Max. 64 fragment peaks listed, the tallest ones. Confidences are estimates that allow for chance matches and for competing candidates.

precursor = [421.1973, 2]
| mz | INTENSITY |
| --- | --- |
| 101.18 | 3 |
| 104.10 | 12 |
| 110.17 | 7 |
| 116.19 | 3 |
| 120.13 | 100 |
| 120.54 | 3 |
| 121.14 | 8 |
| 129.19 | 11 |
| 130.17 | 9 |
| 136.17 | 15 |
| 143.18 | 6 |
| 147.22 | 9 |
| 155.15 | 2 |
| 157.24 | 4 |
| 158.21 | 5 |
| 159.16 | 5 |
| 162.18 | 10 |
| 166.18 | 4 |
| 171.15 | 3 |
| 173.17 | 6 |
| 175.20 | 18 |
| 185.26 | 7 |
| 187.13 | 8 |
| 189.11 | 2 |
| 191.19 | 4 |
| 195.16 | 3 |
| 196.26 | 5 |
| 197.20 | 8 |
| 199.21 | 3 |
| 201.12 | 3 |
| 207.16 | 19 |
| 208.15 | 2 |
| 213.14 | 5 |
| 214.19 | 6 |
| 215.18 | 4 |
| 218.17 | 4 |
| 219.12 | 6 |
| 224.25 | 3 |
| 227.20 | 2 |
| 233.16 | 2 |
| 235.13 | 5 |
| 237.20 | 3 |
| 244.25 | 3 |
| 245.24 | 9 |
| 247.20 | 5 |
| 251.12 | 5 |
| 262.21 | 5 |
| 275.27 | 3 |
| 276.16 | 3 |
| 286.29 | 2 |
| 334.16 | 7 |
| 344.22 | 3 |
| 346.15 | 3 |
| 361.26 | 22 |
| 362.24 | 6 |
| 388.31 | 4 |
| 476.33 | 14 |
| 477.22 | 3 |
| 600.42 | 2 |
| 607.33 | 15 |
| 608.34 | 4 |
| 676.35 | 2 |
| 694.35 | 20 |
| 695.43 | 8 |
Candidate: FSMDVSR, near certain
Modifications: none | Theoretical neutral mass: 840.3800 Da | Error: +0.1 ppm | Matched intensity: 33% | Bonds covered: 6 of 6 | Protein match: glutamate dehydrogenase [NAD(P)(+)] (409253, A0A7M7ILW7) | Organism: Apis mellifera
Assignments: imm. M at 104.10, y1 at 175.20, a2 at 207.16, b2 at 235.13, y2-NH3 at 245.24, y2 at 262.21, y3-NH3 at 344.22, y3 at 361.26, y3 isotope at 362.24, y4 at 476.33, y4 isotope at 477.22, y5 at 607.33, y5 isotope at 608.34, y6-H2O at 676.35, y6 at 694.35, y6 isotope at 695.43

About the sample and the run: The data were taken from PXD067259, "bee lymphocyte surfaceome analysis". Organism(s): Apis mellifera. Proteins were cut into peptides with trypsin. The mass spectrometer used was Orbitrap Exploris 240, with HCD as the fragmentation method. MS2 resolution: low (0.5 m/z tolerance).